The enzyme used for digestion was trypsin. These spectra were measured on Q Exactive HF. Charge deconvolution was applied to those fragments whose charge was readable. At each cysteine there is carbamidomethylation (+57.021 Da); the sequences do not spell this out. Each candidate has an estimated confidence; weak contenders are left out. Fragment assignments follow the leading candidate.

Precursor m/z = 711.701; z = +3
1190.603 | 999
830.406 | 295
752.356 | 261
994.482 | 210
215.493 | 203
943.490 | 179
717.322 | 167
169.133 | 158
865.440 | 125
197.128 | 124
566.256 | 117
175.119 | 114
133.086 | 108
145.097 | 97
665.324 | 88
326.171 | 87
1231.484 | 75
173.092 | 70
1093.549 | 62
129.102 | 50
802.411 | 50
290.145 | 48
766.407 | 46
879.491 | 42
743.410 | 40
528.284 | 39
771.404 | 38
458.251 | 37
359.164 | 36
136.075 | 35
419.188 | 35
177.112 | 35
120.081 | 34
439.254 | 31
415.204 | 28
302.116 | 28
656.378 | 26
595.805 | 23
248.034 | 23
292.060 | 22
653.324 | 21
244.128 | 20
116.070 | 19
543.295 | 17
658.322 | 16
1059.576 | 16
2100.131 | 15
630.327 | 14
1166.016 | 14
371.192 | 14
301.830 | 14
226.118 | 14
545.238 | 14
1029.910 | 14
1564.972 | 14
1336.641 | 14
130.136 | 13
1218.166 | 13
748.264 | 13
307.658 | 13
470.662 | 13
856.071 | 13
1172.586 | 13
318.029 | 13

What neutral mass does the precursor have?
Using (m/z − 1.00728) × 3, the mass is 2132.081 Da.

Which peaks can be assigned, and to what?
- 175.119: y1
- 290.145: y2
- 419.188: y3
- 566.256: y4
- 665.324: y5
- 752.356: y6
- 865.440: y7
- 994.482: y8
- 1093.549: y9
- 1190.603: y10
- 595.805: y10++
- 173.092: b2
- 717.322: b7
- 359.164: b7++
- 830.406: b8
- 943.490: b9
- 1172.586: y10-H2O
- 802.411: y14-NH3++
- 653.324: b7-CH4SO
- 766.407: b8-CH4SO
- 879.491: b9-CH4SO
- 145.097: a2
- 169.133: PV-CO internal
- 197.128: PV internal
- 244.128: DK internal
- 302.116: PGM[+15.9949] internal
- 326.171: PVE internal
- 439.254: IPVE internal
- 528.284: PGM[+15.9949]II internal
- 120.081: imm(F)

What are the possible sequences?
TADKPGM[+15.9949]IIPVEISVFEDR - 0.98

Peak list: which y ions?
y1, y2, y3, y4, y5, y6, y7, y8, y9 and y10.

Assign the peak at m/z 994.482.
The peak at m/z 994.482 is y8: the last 8 residues (EISVFEDR), charge 1+.

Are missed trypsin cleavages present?
Missed cleavages: none.